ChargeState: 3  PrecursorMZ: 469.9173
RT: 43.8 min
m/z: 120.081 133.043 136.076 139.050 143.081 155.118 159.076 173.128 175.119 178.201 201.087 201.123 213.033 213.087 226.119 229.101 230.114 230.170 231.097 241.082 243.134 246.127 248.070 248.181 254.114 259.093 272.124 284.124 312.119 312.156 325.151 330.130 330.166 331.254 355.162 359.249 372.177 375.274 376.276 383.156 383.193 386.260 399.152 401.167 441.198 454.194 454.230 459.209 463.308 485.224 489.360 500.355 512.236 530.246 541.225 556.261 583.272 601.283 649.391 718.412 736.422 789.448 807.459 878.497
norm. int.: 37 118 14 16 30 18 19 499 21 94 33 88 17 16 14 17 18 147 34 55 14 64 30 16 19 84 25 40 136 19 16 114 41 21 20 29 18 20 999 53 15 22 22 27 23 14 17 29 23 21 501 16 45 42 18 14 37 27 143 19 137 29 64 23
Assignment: SIEEAAASC[+57.0215]IK[+229.1629] (very high, 99%)
PTMs: carbamidomethylation on C9 and a TMT 6/10/11-plex tag on K11; Error: +1.6 ppm; Bond coverage: 9 of 10; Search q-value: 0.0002; Protein match: Acetyl-coenzyme A thioesterase (Acot12, Q9DBK0); Location: 532-542
Annotation:
  133.04 imm C(cam)
  143.08 int(AA)
  159.08 int(AS)
  173.13 a2
  201.09 int(EA)
  201.12 b2
  230.11 int(AAS)
  230.17 cleaved tag
  231.10 int(EE-CO)
  241.08 int(EE-H2O)
  243.13 int(IE)
  248.07 int(SC[+57.0215])
  254.11 int(EAA-H2O)
  259.09 int(EE)
  272.12 int(EAA)
  312.12 int(EEA-H2O)
  312.16 b3-H2O
  330.13 int(EEA)
  330.17 b3
  359.25 y1-NH3
  372.18 int(IEE)
  376.28 y1
  401.17 int(EEAA)
  441.20 b4-H2O
  459.21 b4
  489.36 y2
  512.24 b5-H2O
  530.25 b5
  583.27 b6-H2O
  601.28 b6
  649.39 y3
  718.41 y4-H2O
  736.42 y4
  789.45 y5-H2O
  807.46 y5
  878.50 y6

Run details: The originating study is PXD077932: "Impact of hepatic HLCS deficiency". The sample was obtained from Mus musculus. Sample details: run type: fraction series; material: liver; genotype: Hlcs floxed; time: 24 h fasted; tmt mix: eGFP-injected control and iCre-injected Hlcs liver knockout; fraction: 11. The digesting enzyme was trypsin. Fragment spectra were generated by HCD and measured on Orbitrap Fusion Lumos.